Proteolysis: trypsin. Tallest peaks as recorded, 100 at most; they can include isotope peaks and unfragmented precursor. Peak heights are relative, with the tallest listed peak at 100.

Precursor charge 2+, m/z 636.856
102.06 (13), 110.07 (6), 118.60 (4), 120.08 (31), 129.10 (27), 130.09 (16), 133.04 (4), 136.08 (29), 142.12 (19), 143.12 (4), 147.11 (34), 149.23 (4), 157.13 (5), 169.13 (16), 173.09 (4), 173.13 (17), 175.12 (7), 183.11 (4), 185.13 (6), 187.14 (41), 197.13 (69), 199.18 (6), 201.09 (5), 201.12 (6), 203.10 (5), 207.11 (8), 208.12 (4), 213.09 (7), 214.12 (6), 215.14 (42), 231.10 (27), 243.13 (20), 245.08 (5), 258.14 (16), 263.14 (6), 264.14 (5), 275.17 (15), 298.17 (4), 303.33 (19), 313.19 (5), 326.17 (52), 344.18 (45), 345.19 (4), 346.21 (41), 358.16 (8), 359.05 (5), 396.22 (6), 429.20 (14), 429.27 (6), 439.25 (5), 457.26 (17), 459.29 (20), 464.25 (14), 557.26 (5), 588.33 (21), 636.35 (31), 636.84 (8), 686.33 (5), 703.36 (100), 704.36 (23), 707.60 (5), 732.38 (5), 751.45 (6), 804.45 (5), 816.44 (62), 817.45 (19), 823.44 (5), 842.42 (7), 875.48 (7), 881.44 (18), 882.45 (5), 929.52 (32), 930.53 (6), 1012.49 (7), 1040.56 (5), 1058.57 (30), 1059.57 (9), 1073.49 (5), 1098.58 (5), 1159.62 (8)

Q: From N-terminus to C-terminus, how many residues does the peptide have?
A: It has 11 residues.

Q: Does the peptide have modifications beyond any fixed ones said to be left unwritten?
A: Yes, the peptide has deamidation on N6.

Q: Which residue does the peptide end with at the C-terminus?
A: Lysine (K).

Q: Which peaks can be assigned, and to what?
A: 102.06 -> immonium E | 129.10 -> y1-H2O | 130.09 -> y1-NH3 | 147.11 -> y1 | 157.13 -> internal IA-CO | 185.13 -> internal IA | 187.14 -> a2 | 197.13 -> b2-H2O | 203.10 -> internal TE-CO | 213.09 -> internal TE-H2O | 215.14 -> b2 | 231.10 -> internal TE | 243.13 -> internal EL | 245.08 -> internal N(deam)E | 258.14 -> y2-NH3 | 275.17 -> y2 | 313.19 -> internal IAQ | 326.17 -> b3-H2O | 344.18 -> b3 | 345.19 -> b3 13C | 346.21 -> y3 | 358.16 -> internal LN(deam)E | 429.20 -> internal N(deam)EIA | 429.27 -> a4 | 439.25 -> b4-H2O | 457.26 -> b4 | 459.29 -> y4 | 588.33 -> y5 | 686.33 -> y6-NH3 | 703.36 -> y6 | 704.36 -> y6 13C | 816.44 -> y7 | 817.45 -> y7 13C | 929.52 -> y8 | 930.53 -> y8 13C | 1040.56 -> y9-H2O | 1058.57 -> y9 | 1059.57 -> y9 13C | 1159.62 -> y10

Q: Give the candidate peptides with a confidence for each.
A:
1. LTELLN(deam)EIAQK	99%

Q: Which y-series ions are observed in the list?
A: y1, y2, y3, y4, y5, y6, y7, y8, y9 and y10.

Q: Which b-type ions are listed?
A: b2, b3 and b4.